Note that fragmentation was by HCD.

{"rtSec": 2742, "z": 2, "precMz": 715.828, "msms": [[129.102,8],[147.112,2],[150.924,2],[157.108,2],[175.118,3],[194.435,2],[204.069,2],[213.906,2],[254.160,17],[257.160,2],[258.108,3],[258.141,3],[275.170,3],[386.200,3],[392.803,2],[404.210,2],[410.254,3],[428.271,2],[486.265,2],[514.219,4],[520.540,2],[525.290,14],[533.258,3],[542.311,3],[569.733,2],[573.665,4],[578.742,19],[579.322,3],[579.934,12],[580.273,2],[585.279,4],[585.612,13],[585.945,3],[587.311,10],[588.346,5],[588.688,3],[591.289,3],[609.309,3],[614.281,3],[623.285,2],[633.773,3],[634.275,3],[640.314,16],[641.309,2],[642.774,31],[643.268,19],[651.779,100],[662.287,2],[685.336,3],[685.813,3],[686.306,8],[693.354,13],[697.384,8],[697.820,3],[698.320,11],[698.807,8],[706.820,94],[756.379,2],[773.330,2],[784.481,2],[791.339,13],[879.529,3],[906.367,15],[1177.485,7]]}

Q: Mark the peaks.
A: parent-18(2+) = 706.82, b10(2+) = 642.77, b9(2+) = 578.74, b2 = 254.16, b5 = 640.31, y7 = 906.37, b4 = 525.29, y6 = 791.34, y1-18 = 129.10, y9 = 1177.49, b8(2+) = 514.22, y2-17 = 258.14, y2 = 275.17, b10-17(2+) = 634.28, b3 = 410.25, internal EQ = 258.11, b10-18(2+) = 633.77, y4 = 533.26, y3-18 = 386.20, y6-18 = 773.33, y5 = 662.29, y3 = 404.21, y1 = 147.11, b5-17 = 623.29, b9-18(2+) = 569.73, y2-18 = 257.16

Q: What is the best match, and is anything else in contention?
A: RPRDDEEEEQK (high)

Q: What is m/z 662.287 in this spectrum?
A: The peak at m/z 662.287 belongs to y5, i.e. the last 5 residues (EEEQK), charge 1+.

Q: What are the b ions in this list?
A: b2, b3, b4, b5, b8, b9 and b10.

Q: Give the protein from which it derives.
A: Beta-catenin-like protein 1 (CTNNBL1, Q8WYA6), residues 17 to 27.